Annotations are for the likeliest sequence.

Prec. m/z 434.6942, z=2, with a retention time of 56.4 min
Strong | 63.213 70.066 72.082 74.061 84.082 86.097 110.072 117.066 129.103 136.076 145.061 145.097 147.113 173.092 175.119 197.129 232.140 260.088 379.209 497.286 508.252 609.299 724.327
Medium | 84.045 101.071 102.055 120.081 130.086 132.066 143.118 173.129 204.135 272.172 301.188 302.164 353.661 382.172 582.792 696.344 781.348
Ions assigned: 175.119 is y1 +R, 232.140 is y2 +G, 379.209 is y3 +F, 508.252 is y4 +E, 609.299 is y5 +T, 724.327 is y6 +D, 781.348 is y7 +G, 145.061 is b2 +SG, 260.088 is b3 +D, 353.661 is y6-18^2+, 382.172 is y7-18^2+, 117.066 is a2, 74.061 is imm T, 84.045 is imm E-18, 102.055 is imm E, 120.081 is imm F
Rank 1: SGDTEFGR (confidence 99%)
Modifications: none
Chemical formula: C35H53N11O15
Backbone bonds with an ion: 7 of 7
Precursor neutral mass: 867.374 Da

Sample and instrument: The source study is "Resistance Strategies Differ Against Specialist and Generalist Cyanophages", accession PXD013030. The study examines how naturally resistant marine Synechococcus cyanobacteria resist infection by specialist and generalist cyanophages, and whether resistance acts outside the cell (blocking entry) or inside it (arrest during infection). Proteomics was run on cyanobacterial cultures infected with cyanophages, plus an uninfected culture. Sample conditions: organism: Synechococcus; treatment: cyanophage infection. Proteins were cut into peptides with trypsin. Spectra were recorded on Q Exactive using HCD fragmentation.